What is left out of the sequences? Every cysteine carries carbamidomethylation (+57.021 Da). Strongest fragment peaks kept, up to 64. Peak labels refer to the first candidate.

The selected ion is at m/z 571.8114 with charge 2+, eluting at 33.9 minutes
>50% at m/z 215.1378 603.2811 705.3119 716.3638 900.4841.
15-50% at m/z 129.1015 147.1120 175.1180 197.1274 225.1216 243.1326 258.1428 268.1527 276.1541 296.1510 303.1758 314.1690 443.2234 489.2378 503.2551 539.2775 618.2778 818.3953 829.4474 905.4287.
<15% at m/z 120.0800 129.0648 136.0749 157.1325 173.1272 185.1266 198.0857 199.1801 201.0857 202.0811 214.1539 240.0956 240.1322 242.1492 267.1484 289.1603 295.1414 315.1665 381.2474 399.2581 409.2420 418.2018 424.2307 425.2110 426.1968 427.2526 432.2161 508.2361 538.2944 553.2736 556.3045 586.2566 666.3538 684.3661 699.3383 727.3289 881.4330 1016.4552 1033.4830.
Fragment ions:
- 157.1325: int(LA-CO)
- 175.1180: y1
- 185.1266: int(LA)
- 201.0857: int(AE)
- 215.1378: a2
- 225.1216: b2-H2O
- 243.1326: b2
- 289.1603: y2
- 314.1690: b3
- 399.2581: a4
- 409.2420: b4-H2O
- 418.2018: y3
- 427.2526: b4
- 489.2378: y4
- 586.2566: y5-NH3
- 603.2811: y5
- 699.3383: y6-NH3
- 716.3638: y6
- 829.4474: y7
- 900.4841: y8
Peptide: ELALINAENR
Estimated probability: 99%
Other contenders: -
PTMs: none; Mass error: -0.8 ppm; Share of listed intensity explained: 49%; Bond coverage: 8 of 9; Source protein: RNA-binding protein RO60 (rop-1, Q27274); Species: Caenorhabditis elegans; Order not fixed by the main ion series: E1-L2

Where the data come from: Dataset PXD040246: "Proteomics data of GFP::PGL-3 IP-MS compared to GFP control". The specimen is from Caenorhabditis elegans. Digest: trypsin. The instrument was Orbitrap Exploris 480, and the fragmentation method was HCD.